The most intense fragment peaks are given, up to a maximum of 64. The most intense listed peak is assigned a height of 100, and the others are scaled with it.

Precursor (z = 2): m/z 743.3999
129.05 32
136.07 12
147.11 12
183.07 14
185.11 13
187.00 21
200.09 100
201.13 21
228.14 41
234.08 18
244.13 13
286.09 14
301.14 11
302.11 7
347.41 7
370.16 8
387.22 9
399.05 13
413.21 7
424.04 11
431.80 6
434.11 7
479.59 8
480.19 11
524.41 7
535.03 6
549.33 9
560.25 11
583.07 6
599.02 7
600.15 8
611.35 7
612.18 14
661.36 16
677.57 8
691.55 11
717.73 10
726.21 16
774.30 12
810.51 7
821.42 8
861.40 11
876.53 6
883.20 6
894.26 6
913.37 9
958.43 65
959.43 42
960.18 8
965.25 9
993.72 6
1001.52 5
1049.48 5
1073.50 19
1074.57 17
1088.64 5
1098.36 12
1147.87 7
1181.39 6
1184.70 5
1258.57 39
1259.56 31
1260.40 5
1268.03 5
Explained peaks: a(2) = 200.09, y(9) = 958.43, y(9) M+1 = 959.43, b(2) = 228.14, y(12) = 1258.57, y(1)-18 = 129.05, y(12) M+1 = 1259.56, y(10) = 1073.50, y(2) = 234.08, y(6) = 661.36, y(7) = 774.30, y(1) = 147.11, y(8) = 861.40, y(5) = 560.25, y(9)^2 = 480.19, y(3) = 347.41, b(4) = 413.21, y(11)-17 = 1184.70
Matches:
1) NIGQDPSLTNVLSK: very high, 99%
Molecular formula: C63H108N18O23 | Calculated monoisotopic mass: 1484.7835 Da | Precursor error: +1.2 ppm | Bonds covered: 10 of 13 | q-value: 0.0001 | Neutral mass: 1484.785 Da

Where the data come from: Taxon: Xenopus laevis. Sample conditions: material: egg extract; extract: biotinylated H3.3 N-terminal tail peptide pull-down, streptavidin beads. Proteins were proteolysed with trypsin. Instrument: Orbitrap Fusion, HCD. Low-resolution MS/MS; allow 0.5 m/z on fragment masses.